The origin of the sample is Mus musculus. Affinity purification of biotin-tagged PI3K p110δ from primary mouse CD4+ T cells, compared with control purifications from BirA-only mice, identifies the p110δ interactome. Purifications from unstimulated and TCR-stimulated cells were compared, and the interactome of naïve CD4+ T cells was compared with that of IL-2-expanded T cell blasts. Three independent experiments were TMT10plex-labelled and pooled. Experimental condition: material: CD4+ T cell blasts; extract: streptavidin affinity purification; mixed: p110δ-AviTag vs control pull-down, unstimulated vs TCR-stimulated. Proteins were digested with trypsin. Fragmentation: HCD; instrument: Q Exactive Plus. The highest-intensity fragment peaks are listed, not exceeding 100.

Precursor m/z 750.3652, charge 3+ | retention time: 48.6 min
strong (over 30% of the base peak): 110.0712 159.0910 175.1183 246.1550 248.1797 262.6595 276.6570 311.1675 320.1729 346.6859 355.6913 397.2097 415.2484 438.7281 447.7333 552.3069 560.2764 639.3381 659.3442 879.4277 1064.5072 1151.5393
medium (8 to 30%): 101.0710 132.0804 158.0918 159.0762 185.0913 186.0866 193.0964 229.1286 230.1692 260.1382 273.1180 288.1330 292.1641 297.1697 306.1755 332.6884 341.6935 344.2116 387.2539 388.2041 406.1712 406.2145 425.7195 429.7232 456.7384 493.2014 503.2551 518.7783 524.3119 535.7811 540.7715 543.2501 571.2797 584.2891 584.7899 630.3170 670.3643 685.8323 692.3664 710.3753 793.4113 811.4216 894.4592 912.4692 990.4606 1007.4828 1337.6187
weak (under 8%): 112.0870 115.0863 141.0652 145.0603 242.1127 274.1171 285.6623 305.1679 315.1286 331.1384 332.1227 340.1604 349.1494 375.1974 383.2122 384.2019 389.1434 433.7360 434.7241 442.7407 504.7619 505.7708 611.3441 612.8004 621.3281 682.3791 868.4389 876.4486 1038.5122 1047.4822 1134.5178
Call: no peptide assigned
Measured neutral mass: 2248.074 Da